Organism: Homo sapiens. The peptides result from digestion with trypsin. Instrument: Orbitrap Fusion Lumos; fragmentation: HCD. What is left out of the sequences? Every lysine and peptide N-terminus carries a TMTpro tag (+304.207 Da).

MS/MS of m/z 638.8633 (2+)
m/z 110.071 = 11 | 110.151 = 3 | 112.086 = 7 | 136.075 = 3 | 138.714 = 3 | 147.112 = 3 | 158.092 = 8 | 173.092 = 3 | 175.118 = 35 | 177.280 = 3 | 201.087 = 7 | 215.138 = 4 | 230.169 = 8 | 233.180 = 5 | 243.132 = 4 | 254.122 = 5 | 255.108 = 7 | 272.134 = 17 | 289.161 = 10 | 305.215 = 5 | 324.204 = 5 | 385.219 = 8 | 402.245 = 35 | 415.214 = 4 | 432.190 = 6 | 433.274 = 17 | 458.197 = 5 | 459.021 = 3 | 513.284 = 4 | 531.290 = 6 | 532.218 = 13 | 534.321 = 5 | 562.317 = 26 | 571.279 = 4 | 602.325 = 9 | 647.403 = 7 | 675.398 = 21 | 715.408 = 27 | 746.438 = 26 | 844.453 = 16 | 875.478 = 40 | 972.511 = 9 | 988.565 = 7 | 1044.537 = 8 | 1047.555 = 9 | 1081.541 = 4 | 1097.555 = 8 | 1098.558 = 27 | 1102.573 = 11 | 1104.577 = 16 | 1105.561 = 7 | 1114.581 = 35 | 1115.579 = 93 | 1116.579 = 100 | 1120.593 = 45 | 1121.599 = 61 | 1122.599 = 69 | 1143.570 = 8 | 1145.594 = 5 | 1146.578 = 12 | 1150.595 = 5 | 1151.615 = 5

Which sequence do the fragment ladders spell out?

From precursor m/z 638.8633 and charge 2+, the neutral mass comes to 1275.712 Da.

Series: y; read from: C-terminus; start: water plus a proton (19.018):
y1 175.118: +156.100 = R
y2 289.161: +114.043 = N
y3 402.245: +113.084 = L/I
y4 531.290: +129.045 = E
y5 602.325: +71.035 = A
y6 715.408: +113.083 = L/I
y7 844.453: +129.045 = E
The whole peptide (MH+) lies 432.27 above the last y ion, matching Q with the terminal +304.21

Beginning at a proton (1.007), read the b ions from the N-terminus:
b1 433.274: +432.267 = Q with the terminal +304.21
b2 562.317: +129.043 = E
b3 675.398: +113.081 = L/I
b4 746.438: +71.040 = A
b5 875.478: +129.040 = E
b6 988.565: +113.087 = L/I
The last b ion falls 270.14 short of MH+ minus water, which corresponds to a gap that fits N + R (order open)

This spectrum was matched to QEIAEINR, which has a computed mass of 1275.711 Da. The mass differences alone cannot distinguish L from I.

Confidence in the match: 99%
Ion assignments: 875.478 b_5, 175.118 y_1, 402.245 y_3, 715.408 y_6, 746.438 b_4, 562.317 b_2, 675.398 b_3, 272.134 y_2-NH3, 433.274 b_1, 844.453 y_7, 289.161 y_2, 602.325 y_5, 158.092 y_1-NH3, 385.219 y_3-NH3, 647.403 a_3, 112.086 imm. R-NH3, 988.565 b_6, 531.290 y_4, 534.321 a_2, 305.215 tag ion, 513.284 y_4-H2O